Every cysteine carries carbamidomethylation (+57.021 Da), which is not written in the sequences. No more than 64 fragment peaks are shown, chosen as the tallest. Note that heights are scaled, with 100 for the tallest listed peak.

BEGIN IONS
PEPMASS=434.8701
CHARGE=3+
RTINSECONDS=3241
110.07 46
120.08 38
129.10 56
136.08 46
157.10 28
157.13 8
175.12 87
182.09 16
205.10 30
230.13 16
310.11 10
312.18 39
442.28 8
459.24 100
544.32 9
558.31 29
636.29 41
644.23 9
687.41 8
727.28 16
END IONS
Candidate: DGHYNGTVFHR
Match probability: 99%
Intensity explained: 68%
Backbone bonds with an ion: 6 of 10
Source protein: Peptidyl-prolyl cis-trans isomerase (ppiB, Q88IU6)
Protein positions: 35-45
Measured neutral mass: 1301.588 Da
Stretches of unproven order: D1-H3, Y4-G6
Peaks accounted for: {"imm H": 110.07, "imm F": 120.08, "imm Y": 136.08, "y1": 175.12, "y3²⁺": 230.13, "b3": 310.11, "y2": 312.18, "y3": 459.24, "y4": 558.31, "b6": 644.23, "b7-H2O": 727.28}

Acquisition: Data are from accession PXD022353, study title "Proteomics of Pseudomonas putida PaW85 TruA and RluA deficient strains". The sample was sourced from Pseudomonas putida KT2440. Experimental condition: strain: PaW85 (KT2440 isogenic); material: whole cells; genotype: rluA deletion; medium: M9 glucose + casamino acids; time: mid-log phase. Proteolysis was carried out with trypsin. The measurements were made on LTQ Orbitrap XL.